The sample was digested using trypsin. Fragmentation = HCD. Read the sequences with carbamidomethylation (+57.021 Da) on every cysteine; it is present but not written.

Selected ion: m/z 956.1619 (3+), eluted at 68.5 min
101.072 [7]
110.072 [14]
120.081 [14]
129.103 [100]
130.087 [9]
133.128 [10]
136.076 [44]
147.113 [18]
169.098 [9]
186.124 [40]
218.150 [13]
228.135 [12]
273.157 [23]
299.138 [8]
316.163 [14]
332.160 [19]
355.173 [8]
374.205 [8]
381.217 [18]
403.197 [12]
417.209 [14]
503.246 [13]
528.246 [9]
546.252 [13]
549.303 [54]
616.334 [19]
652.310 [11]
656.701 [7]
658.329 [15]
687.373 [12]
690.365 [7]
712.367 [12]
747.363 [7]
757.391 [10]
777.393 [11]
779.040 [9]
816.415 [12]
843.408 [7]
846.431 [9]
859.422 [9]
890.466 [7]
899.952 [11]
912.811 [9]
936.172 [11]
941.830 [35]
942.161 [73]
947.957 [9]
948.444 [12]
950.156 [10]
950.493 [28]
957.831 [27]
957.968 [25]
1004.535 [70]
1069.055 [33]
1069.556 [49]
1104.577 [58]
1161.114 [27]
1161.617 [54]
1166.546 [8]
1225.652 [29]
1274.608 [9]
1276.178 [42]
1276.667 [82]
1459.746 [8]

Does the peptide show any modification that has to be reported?
Yes; carbamylation on the N-terminus.

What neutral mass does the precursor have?
The expression (m/z − 1.00728) × 3 evaluates to 2865.464 Da.

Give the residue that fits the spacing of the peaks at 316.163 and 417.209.
Here the gap is 101.046, a match for threonine (T) with its residue mass of 101.048.

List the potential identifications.
(carb)-SGKTELAEPIAIRPTSETVMYPAYAK
P(correct): 99%

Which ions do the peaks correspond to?
- 129.103: y(1)-H2O
- 1004.535: y(18)++
- 1104.577: y(20)++
- 1161.617: y(21)++ iso1
- 549.303: y(5)
- 1069.556: b(10)
- 136.076: imm Y
- 186.124: int. GK
- 1069.055: y(19)++
- 1225.652: y(22)++
- 950.493: parent-NH3+++
- 1161.114: y(21)++
- 332.160: int. YPA
- 147.113: y(1)
- 381.217: y(3)
- 417.209: b(4)
- 316.163: b(3)
- 218.150: y(2)
- 546.252: b(5)
- 712.367: y(6)
- 403.197: int. PAYA
- 950.156: parent-H2O+++
- 859.422: b(8)
- 912.811: y(25)+++
- 528.246: b(5)-H2O
- 169.098: int. PA
- 130.087: y(1)-NH3
- 299.138: b(3)-NH3
- 843.408: y(7)
- 890.466: y(16)-H2O++